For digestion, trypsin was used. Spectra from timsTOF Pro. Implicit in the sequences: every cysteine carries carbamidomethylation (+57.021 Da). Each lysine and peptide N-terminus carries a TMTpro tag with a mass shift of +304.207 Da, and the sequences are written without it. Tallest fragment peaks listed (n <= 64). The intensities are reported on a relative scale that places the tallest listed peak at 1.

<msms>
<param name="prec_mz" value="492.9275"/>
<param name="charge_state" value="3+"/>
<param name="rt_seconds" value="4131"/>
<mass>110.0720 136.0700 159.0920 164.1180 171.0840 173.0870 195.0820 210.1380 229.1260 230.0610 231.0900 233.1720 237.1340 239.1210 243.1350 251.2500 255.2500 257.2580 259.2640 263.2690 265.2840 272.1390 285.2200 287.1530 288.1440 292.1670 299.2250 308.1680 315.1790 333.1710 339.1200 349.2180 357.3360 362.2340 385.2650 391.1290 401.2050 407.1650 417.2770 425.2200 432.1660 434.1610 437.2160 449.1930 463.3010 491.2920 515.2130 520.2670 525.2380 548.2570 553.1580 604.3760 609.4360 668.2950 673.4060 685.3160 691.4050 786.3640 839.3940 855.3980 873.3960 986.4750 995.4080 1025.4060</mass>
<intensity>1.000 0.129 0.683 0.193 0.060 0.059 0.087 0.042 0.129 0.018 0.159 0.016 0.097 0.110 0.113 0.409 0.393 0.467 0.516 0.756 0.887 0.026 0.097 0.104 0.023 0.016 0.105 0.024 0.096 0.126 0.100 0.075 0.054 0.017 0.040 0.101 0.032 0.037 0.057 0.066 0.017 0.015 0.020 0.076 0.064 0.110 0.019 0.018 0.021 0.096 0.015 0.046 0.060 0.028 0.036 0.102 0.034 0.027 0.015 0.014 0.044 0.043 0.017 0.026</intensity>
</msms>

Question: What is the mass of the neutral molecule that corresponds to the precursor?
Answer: Subtract 1.00728 from the m/z and multiply the result by 3: 1475.761 Da.

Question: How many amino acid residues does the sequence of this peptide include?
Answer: A total of 9 residues.

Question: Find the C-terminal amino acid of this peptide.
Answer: It is arginine (R).

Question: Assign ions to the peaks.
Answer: 449.19 (y3), 548.26 (y4), 685.32 (y5), 786.36 (y6), 873.40 (y7), 986.48 (y8), 491.29 (b1), 604.38 (b2), 691.41 (b3), 432.17 (y3-NH3), 668.30 (y5-NH3), 463.30 (a1), 110.07 (immonium H), 159.09 (immonium W)

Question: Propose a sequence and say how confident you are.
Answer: WLSTHVCNR, probability 99%

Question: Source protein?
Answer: Lipase (Lipa, G3HQY6), residues 240 to 248; the same sequence is also encoded elsewhere (other genes: 1).